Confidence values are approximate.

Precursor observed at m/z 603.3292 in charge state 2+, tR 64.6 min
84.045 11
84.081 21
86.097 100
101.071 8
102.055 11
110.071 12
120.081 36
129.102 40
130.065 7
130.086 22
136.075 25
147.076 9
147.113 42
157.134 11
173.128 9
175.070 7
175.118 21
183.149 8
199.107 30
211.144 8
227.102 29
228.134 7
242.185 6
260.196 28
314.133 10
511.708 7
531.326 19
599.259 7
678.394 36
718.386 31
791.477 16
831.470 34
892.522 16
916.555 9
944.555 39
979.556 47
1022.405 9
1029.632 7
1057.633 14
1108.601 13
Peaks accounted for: 175.12 -> y1 | 531.33 -> y5 | 678.39 -> y6 | 791.48 -> y7 | 892.52 -> y8 | 979.56 -> y9 | 1108.60 -> y10 | 227.10 -> b2 | 314.13 -> b3 | 199.11 -> a2 | 84.05 -> imm E-18 | 86.10 -> imm L/I | 102.06 -> imm E | 120.08 -> imm F
Putative peptide: PESTLFGSVIR (almost certain)
Molecular formula: C54H88N14O17
Theoretical neutral mass: 1204.6452 Da
Precursor mass error: -1.1 ppm
Explained intensity: 48%
Cleavages seen: 7 of 10
Source protein: Complement C1s subcomponent (C1S, P09871)
Position in protein: 373-383
Measured neutral mass: 1204.644 Da
Specificity: one end was not made by the enzyme

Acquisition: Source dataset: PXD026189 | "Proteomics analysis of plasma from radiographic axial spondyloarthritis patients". The sample material stems from Homo sapiens. Recorded for this sample: material: depleted plasma; treatment: adalimumab; clinical group: axial spondyloarthritis, non-responder. Protein cleavage by trypsin. Instrument used: Q Exactive HF.